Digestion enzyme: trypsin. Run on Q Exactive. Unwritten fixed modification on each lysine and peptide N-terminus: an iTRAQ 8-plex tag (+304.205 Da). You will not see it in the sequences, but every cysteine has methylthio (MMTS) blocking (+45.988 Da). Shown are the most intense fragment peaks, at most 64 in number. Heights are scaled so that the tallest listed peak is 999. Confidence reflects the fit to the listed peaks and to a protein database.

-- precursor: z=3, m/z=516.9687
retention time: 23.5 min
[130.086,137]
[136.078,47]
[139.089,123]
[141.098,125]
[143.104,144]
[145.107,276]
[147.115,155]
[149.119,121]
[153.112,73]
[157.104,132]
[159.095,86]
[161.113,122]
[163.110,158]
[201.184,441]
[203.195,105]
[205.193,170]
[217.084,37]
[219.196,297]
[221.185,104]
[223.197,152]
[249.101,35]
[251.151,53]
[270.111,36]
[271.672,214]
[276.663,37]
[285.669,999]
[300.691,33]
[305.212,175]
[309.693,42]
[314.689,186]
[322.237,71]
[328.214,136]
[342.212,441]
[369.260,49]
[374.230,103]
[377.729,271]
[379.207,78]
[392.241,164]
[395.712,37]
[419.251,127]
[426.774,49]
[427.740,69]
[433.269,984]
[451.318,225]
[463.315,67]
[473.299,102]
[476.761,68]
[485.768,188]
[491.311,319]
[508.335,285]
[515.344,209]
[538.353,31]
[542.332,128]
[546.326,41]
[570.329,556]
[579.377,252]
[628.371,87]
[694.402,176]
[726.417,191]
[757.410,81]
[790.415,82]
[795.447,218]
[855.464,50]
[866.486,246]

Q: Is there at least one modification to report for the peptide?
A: No, none to report.

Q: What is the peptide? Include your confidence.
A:
  QHLATDAGK: 99%

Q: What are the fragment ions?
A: 451.318 is y1, 508.335 is y2, 579.377 is y3, 694.402 is y4, 795.447 is y5, 866.486 is y6, 433.269 is b1, 570.329 is b2, 285.669 is b2++, 342.212 is b3++, 377.729 is b4++, 485.768 is b6++, 491.311 is y2-NH3, 276.663 is b2-H2O++, 419.251 is b5-H2O++, 476.761 is b6-H2O++, 542.332 is a2, 251.151 is internal HL, 305.212 is whole tag

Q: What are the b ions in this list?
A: b1, b2, b3, b4 and b6.

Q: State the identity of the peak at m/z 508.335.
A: The peak at m/z 508.335 is the ion y2, which here means the last 2 residues (GK), charge 1+.